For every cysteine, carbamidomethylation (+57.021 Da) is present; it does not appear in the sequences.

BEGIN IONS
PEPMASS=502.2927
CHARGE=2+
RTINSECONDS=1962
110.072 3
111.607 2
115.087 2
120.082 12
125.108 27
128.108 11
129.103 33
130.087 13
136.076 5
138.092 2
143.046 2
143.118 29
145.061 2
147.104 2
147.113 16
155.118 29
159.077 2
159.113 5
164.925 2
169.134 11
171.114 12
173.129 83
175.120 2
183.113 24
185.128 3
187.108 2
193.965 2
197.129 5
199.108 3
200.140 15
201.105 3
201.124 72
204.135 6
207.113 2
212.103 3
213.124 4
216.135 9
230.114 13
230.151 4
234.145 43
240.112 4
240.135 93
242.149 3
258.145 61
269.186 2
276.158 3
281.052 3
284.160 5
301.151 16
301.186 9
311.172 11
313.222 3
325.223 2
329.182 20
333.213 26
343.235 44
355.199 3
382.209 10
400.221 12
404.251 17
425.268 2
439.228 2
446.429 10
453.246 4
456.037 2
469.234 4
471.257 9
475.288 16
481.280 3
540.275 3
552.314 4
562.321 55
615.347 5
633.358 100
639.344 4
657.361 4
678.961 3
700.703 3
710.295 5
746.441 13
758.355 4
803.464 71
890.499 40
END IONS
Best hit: LSGLASAAVSK [almost certain, 99%]
Modified residues: none
Elemental formula: C43H78N12O15
Calculated mass: 1002.5710 Da
Precursor mass error: -0.1 ppm
Matched intensity: 73%
Cleavages seen: 10 of 10
Protein match: DNA repair protein XRCC4 (XRCC4, Q13426)
Location: 243-253
Observed mass: 1002.571 Da
Peak assignments: y1-H2O = 129.103, y1-NH3 = 130.087, internal GL-CO = 143.118, internal SG = 145.061, y1 = 147.113, internal AS = 159.077, internal VS-CO = 159.113, internal GL = 171.114, a2 = 173.129, b2-H2O = 183.113, internal LA = 185.128, internal VS = 187.108, b2 = 201.124, internal ASA-H2O = 212.103, y2-H2O = 216.135, internal ASA = 230.114, a3 = 230.151, y2 = 234.145, b3-H2O = 240.135, internal GLA = 242.149, b3 = 258.145, internal ASAA = 301.151, internal SGLA = 329.182, y3 = 333.213, y4 = 404.251, y5 = 475.288, y6 = 562.321, y7-H2O = 615.347, y7 = 633.358, y8 = 746.441, y9 = 803.464, y10 = 890.499

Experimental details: This one is from Homo sapiens. Which fragmentation method? HCD.